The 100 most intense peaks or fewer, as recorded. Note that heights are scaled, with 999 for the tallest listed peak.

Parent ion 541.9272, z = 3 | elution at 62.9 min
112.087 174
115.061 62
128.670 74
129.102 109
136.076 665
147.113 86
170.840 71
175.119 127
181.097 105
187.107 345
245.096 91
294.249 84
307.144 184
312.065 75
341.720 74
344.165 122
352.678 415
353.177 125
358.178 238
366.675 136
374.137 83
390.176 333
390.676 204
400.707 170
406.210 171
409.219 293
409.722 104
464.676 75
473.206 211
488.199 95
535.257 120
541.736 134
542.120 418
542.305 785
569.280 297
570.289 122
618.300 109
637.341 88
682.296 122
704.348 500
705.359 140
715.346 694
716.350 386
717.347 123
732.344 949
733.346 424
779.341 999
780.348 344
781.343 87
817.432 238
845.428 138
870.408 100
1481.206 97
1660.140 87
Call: SNRPNYLPM(+15.99)EVC(+57.02)K [probable, 95%]
Mods: oxidation on M9 and carbamidomethylation on C12
Elemental formula: C68H110N20O22S2
Bonds covered: 8 of 12
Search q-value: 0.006
Cleavage: one end was not made by the enzyme
Order not fixed by the main ion series: S1-N5
Identified fragments: 112.087 = Imm-R-NH3 | 129.102 = y(1)-H2O | 136.076 = Imm-Y | 147.113 = y(1) | 245.096 = internal PM(+15.99) | 307.144 = y(2) | 358.178 = y(6)-CH4SO^2+ | 366.675 = b(6)^2+ | 374.137 = internal PM(+15.99)E | 390.176 = y(6)^2+ | 390.676 = y(6)^2+ iso1 | 406.210 = y(3) | 473.206 = internal PM(+15.99)EV | 535.257 = y(4) | 569.280 = b(5) | 682.296 = y(5) | 704.348 = a(6) | 715.346 = y(6)-CH4SO | 716.350 = y(6)-CH4SO iso1 | 717.347 = y(6)-CH4SO iso2 | 732.344 = b(6) | 733.346 = b(6) iso1 | 779.341 = y(6) | 780.348 = y(6) iso1 | 817.432 = a(7) | 845.428 = b(7)

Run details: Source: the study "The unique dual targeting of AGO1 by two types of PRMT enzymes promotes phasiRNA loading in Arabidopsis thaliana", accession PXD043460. Derived from Arabidopsis thaliana. Conditions of this sample: extract: in-gel trypsin digest. Digestion protease: trypsin. Note that the instrument was Q Exactive.